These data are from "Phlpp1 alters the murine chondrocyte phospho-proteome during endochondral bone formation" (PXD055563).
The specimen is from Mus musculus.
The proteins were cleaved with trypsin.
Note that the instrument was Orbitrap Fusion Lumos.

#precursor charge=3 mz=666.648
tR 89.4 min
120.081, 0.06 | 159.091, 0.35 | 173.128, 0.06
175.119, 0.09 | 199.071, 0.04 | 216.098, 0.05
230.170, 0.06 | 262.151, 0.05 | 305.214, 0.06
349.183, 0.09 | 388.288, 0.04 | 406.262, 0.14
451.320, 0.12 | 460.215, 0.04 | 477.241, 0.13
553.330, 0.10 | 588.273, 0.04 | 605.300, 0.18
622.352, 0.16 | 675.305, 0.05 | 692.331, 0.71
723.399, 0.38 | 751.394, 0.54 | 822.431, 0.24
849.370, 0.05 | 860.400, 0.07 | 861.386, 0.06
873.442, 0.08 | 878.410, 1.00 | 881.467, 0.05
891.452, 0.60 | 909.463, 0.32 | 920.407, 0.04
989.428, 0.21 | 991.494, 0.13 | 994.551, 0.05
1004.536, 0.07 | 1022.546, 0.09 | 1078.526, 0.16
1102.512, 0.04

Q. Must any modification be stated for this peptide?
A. Yes, specifically a TMTpro tag on the N-terminus and phosphorylation on S3.

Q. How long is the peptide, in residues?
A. A total of 14 residues.

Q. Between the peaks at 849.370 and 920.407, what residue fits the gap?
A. Gap of 71.037 observed, consistent with residue mass 71.037 for alanine (A).

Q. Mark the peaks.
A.
175.119  y1+ +R
262.151  y2+ +S
349.183  y3+ +S
477.241  y4+ +Q
605.300  y5+ +Q
692.331  y6+ +S
878.410  y7+ +W
991.494  y8+ +I
1078.526  y9+ +S
406.262  b1+ +(+304.21)-T
553.330  b2+ +F
849.370  b4+ +S(+79.97)E
920.407  b5+ +A
460.215  y4-NH3+
588.273  y5-NH3+
675.305  y6-NH3+
860.400  y7-H2O+
861.386  y7-NH3+
622.352  b3-H3PO4+
751.394  b4-H3PO4+
822.431  b5-H3PO4+
909.463  b6-H3PO4+
989.428  b6-H2O+
1022.546  b7-H3PO4+
1102.512  b7-H2O+
216.098  SQ internal
120.081  immonium F
159.091  immonium W
305.214  whole tag

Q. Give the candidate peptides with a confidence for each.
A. {"(+304.21)-TFS(+79.97)EASIWSQQSSR": "firm"}

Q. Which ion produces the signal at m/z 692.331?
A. mz=692.331; ion=y6+; description=the last 6 residues (SQQSSR), charge 1+

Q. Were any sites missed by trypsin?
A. No site was missed.